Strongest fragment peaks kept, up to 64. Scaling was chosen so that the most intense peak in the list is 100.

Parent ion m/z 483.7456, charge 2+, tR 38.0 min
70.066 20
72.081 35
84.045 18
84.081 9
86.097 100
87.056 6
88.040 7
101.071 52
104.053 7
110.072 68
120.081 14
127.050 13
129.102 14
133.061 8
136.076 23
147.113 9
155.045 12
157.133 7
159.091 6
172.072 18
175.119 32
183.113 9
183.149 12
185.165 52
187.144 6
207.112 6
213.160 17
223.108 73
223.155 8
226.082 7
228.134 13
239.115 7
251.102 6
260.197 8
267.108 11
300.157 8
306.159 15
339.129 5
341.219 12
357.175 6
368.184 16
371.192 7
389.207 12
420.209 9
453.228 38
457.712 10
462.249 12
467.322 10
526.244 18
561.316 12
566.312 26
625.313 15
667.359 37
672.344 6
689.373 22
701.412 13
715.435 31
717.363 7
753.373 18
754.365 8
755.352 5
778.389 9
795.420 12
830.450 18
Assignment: GNQTLFMR (prob. 99%)
Modified residues: none | Chemical formula: C41H67N13O12S | Monoisotopic mass: 965.4753 Da | Backbone bonds with an ion: 6 of 7 | Protein match: Glucose-6-phosphate 1-dehydrogenase (zwf, A1B3F0) | Protein positions: 439-446 | Precursor neutral mass: 965.477 Da | Residues the ladder does not order: G1-N2
Peak identities:
mz,ion
86.097,immonium L/I
101.071,immonium Q
453.228,y3
667.359,y5
175.119,y1
566.312,y4
84.045,immonium Q-17
172.072,b2
306.159,y2
120.081,immonium F
795.420,y6
389.207,y6-18^2+
155.045,b2-17
778.389,y6-17
104.053,immonium M
87.056,immonium N

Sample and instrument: Organism: Paracoccus denitrificans SD1. Recorded for this sample: material: cells. Peptides were generated by digestion with trypsin. Instrument: Orbitrap Exploris 480; fragmentation: HCD.